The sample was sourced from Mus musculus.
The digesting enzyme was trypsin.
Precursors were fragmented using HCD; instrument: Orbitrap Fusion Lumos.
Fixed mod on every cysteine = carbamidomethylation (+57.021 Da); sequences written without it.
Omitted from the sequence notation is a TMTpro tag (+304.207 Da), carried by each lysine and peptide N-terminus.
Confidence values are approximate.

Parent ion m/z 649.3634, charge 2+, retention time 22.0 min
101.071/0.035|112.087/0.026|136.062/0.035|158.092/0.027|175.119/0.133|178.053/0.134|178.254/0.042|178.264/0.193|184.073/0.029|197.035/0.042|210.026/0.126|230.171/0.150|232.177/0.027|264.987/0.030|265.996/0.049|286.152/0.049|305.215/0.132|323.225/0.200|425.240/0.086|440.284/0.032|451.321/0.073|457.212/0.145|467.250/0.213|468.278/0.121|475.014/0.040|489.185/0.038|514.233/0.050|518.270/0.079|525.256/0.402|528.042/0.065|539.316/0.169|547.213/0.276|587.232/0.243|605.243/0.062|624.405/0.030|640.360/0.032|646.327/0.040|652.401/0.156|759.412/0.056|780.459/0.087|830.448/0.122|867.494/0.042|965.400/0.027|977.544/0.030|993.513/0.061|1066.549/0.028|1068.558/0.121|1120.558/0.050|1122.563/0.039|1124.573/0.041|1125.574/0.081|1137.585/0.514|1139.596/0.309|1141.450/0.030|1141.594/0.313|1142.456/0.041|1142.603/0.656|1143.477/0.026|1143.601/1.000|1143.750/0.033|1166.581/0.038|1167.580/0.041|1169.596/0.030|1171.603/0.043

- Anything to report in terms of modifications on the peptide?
  None.

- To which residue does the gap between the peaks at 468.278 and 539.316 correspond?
  Here the gap is 71.038, a match for alanine (A) with its residue mass of 71.037.

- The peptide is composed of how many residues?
  8 amino acid residues.

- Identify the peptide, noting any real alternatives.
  {"YALQSQQR": 0.99}

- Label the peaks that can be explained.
  175.119 y1, 518.270 y4, 646.327 y5, 759.412 y6, 830.448 y7, 468.278 b1, 539.316 b2, 652.401 b3, 780.459 b4, 867.494 b5, 158.092 y1-NH3, 286.152 y2-NH3, 977.544 b6-H2O, 440.284 a1, 624.405 a3, 640.360 p-H2O 2+, 101.071 Imm-Q, 112.087 Imm-R-NH3, 305.215 tag ion

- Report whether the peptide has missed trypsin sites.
  No missed sites.

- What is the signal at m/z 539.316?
  It is b2 at m/z 539.316: the first 2 residues (YA), charge 1+.